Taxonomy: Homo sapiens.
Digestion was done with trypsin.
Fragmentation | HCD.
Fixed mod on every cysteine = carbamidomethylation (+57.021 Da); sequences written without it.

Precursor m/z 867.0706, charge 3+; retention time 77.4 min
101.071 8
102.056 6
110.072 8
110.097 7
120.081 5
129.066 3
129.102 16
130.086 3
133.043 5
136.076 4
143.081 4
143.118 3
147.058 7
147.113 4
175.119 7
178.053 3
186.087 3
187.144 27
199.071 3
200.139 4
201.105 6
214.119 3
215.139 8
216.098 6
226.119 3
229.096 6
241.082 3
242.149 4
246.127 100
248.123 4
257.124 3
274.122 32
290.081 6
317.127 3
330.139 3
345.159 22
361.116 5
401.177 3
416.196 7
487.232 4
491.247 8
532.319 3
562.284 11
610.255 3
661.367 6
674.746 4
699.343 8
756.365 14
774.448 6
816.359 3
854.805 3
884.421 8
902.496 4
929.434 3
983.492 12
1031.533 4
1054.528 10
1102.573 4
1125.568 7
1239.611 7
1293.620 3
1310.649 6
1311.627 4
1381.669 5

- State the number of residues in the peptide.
  The peptide is 25 residues long.

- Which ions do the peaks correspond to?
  [(246.127, "y4 2+"), (274.122, "b2"), (345.159, "b3"), (129.102, "y1-H2O"), (756.365, "y7"), (983.492, "y9"), (562.284, "y5"), (1054.528, "y10"), (884.421, "y8"), (491.247, "y4"), (110.072, "Imm-H"), (699.343, "y6"), (101.071, "Imm-Q"), (147.058, "a1"), (416.196, "b4"), (1125.568, "y11"), (1239.611, "y12"), (1310.649, "y13"), (102.056, "Imm-E"), (216.098, "int(TN)"), (290.081, "int(CE)"), (133.043, "Imm-C(cam)"), (361.116, "int(CEA)"), (1381.669, "y14"), (147.113, "y1"), (143.081, "int(AA)"), (487.232, "b5"), (242.149, "int(VAA)"), (186.087, "int(AN)"), (214.119, "int(AAA)"), (330.139, "int(TNN)"), (257.124, "int(AAN)"), (816.359, "b8"), (401.177, "int(ATNN)"), (130.086, "y1-NH3"), (1293.620, "y13-NH3")]

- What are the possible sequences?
  (+43.01)-MVAAATNNLCEAANAAVQGHASQEK (very high, 99%)